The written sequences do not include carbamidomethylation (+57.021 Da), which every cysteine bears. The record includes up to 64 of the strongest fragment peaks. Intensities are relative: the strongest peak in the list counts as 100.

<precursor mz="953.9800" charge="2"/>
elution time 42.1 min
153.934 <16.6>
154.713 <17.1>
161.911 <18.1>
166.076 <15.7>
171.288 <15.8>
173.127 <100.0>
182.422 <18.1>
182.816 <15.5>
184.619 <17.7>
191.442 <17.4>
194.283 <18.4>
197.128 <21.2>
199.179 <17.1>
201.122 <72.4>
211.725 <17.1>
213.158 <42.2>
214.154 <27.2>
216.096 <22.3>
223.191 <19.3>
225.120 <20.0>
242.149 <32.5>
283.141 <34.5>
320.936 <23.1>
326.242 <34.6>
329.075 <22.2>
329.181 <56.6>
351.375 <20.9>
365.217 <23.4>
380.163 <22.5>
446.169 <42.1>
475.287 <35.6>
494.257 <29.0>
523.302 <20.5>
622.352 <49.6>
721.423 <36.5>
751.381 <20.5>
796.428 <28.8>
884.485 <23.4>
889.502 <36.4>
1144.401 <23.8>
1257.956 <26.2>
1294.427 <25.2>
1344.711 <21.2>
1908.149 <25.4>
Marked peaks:
173.127: a2+
201.122: b2+
329.181: b3+
475.287: y4+
622.352: y5+
721.423: y6+
884.485: y7+
Leading candidate: SLQIGTEM[Oxidation]FYVFSQIK [highly likely, 90%]
Mods: oxidation on M8
Bond coverage: 6 of 15
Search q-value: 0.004
Precursor neutral mass: 1905.945 Da
Stretches of unproven order: S1-L2, I4-F9, S13-K16

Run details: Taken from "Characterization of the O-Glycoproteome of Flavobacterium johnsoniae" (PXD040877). This one is from Flavobacterium johnsoniae UW101. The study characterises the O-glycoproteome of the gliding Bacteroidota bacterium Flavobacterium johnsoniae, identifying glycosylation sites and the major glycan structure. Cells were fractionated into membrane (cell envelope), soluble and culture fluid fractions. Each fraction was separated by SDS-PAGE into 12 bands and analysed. Sample details: strain: UW101; material: soluble fraction; extract: SDS-PAGE gel bands, trypsin digest. Enzyme: trypsin. The mass spectrometer used for acquisition was Orbitrap Fusion Lumos.